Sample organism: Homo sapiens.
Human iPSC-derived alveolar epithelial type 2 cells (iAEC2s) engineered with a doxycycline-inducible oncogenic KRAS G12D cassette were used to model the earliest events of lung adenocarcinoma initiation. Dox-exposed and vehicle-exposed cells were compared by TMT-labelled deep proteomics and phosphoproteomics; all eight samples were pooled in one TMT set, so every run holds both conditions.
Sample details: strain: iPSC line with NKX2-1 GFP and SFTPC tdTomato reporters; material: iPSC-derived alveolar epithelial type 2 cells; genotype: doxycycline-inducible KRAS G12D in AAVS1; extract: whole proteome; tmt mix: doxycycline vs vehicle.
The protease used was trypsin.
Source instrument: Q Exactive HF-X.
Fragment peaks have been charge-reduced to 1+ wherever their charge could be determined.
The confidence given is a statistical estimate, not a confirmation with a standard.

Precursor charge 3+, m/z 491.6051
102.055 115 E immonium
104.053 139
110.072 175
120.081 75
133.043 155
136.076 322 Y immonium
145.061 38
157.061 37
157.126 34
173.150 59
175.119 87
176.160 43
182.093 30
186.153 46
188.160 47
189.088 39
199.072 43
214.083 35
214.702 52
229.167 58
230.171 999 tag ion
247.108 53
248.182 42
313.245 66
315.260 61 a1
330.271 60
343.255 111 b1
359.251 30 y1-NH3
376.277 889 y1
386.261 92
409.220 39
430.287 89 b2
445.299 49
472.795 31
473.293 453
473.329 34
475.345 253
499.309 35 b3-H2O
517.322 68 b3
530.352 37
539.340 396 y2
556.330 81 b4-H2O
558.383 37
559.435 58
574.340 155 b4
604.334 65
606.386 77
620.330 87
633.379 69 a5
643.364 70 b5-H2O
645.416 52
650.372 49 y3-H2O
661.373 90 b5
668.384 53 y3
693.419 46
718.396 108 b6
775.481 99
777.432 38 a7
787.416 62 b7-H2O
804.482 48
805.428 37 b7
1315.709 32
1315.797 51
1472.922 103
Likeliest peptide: [TMT6plex]-LSSGSGSEYK[TMT6plex] - 99%
Modified residues: a TMT 6/10/11-plex tag on the N-terminus and a TMT 6/10/11-plex tag on K10 | Calculated mass: 1471.7924 Da | Share of listed intensity explained: 55% | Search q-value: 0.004 | From protein: Acyl-CoA synthetase short-chain family member 3, mitochondrial (ACSS3, Q9H6R3) | Protein positions: 54-63 | Protein's organism: Homo sapiens | Observed mass: 1471.793 Da | Termini: one end was not made by the enzyme